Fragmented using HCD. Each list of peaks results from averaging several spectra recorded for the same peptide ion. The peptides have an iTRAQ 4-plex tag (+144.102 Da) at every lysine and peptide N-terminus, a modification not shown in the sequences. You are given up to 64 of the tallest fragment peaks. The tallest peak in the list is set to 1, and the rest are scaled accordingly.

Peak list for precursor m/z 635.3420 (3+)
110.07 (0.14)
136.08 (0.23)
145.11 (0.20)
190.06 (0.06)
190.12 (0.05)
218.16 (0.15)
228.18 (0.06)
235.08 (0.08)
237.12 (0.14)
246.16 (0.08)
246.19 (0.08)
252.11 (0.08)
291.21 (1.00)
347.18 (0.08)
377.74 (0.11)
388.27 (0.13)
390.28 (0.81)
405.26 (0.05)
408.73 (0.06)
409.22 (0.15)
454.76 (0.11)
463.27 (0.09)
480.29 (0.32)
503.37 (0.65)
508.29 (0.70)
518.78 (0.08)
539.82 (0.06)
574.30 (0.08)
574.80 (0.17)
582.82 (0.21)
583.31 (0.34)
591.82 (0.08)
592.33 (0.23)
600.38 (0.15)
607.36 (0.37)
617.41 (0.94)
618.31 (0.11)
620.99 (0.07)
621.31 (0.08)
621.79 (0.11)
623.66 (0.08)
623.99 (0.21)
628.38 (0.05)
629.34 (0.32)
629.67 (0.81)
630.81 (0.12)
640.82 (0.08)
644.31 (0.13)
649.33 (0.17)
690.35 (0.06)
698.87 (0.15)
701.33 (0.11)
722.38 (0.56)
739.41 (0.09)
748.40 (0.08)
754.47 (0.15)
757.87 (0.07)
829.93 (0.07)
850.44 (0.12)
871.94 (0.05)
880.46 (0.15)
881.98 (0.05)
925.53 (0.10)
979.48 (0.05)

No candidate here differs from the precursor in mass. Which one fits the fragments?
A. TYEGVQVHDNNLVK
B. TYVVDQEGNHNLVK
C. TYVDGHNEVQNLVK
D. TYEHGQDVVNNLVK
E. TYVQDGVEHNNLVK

TYVVDQEGNHNLVK, listed as B.

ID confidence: very high
Labelled peaks: imm. H at 110.07; imm. Y at 136.08; intact tag at 145.11; a1 at 218.16; b1 at 246.16; NH internal at 252.11; y1 at 291.21; y5++ at 377.74; y2 at 390.28; b2 at 409.22; y7-NH3++ at 454.76; y7++ at 463.27; a3 at 480.29; y3 at 503.37; b3 at 508.29; y8-H2O++ at 518.78; y9-H2O++ at 582.82; y9-NH3++ at 583.31; y9++ at 591.82; y4-NH3 at 600.38; b4 at 607.36; y4 at 617.41; precursor-H2O+++ at 629.34; precursor-NH3+++ at 629.67; y10-NH3++ at 640.82; b10++ at 644.31; y10++ at 649.33; y11-NH3++ at 690.35; y11++ at 698.87; b11++ at 701.33; b5 at 722.38; y12++ at 748.40; y5 at 754.47; b12++ at 757.87; y13++ at 829.93; b6 at 850.44; y7 at 925.53; b7 at 979.48